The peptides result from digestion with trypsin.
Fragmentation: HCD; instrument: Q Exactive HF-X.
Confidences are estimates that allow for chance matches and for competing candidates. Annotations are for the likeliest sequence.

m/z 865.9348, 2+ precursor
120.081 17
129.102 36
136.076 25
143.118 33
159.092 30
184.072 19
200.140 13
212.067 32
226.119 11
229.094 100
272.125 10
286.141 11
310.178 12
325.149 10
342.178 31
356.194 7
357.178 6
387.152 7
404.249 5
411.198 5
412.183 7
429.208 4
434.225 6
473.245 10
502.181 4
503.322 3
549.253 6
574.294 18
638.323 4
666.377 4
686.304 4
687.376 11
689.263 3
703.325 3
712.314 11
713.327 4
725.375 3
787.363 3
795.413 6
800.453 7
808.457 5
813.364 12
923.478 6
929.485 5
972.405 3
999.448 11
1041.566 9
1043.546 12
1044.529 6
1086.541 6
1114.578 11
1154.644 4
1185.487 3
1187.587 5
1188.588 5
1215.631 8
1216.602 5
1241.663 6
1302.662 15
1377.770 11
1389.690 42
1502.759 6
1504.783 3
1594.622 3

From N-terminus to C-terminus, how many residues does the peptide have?
It contains 15 residues.

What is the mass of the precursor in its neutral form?
That works out to 1729.855 Da: (m/z − 1.00728) × 2.

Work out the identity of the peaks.
310.18 [y2 +YK] | 473.25 [y3 +Y] | 574.29 [y4 +T] | 687.38 [y5 +L] | 800.45 [y6 +L] | 929.49 [y7 +E] | 1043.55 [y8 +N] | 1114.58 [y9 +A] | 1215.63 [y10 +T] | 1302.66 [y11 +S] | 1389.69 [y12 +S] | 1502.76 [y13 +I] | 229.09 [b2 +NN] | 342.18 [b3 +I] | 429.21 [b4 +S] | 129.10 [y1-H2O] | 212.07 [b2-NH3] | 325.15 [b3-NH3] | 411.20 [b4-H2O] | 412.18 [b4-NH3] | 357.18 [NEL internal] | 136.08 [imm. Y]

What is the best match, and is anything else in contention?
NNISSTANELLTYYK (prob. 99%)

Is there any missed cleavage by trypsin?
It has none.

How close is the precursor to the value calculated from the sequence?
The m/z should be 865.9334 in theory, so the error is +1.6 ppm.

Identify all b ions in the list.
b2, b3 and b4.